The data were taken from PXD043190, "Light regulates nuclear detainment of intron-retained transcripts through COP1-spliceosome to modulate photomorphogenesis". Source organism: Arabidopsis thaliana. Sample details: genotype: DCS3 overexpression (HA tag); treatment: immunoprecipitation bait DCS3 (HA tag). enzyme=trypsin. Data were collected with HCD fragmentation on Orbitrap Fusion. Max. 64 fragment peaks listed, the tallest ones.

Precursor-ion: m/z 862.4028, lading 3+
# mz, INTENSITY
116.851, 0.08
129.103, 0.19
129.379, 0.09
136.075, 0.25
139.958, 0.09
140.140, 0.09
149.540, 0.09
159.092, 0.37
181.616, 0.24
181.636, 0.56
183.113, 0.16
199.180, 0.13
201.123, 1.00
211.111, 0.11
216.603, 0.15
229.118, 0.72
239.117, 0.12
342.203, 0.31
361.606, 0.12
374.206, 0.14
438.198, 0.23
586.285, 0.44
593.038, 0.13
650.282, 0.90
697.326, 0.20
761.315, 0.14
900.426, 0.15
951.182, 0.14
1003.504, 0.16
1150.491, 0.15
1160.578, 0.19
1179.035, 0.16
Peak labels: 438.198 is y4 | 650.282 is y6 | 1150.491 is y10 | 1179.035 is y21(2+) | 229.118 is b2 | 342.203 is b3 | 129.103 is y1-H2O | 374.206 is y4-CH4SO | 586.285 is y6-CH4SO | 761.315 is y7-NH3 | 900.426 is y8-CH4SO | 211.111 is b2-H2O | 201.123 is a2 | 159.092 is W immonium
Best hit: EVLIDGWLHTGDVGEWQPDGSM[Oxidation]K
Match confidence: 60%
Other candidates: none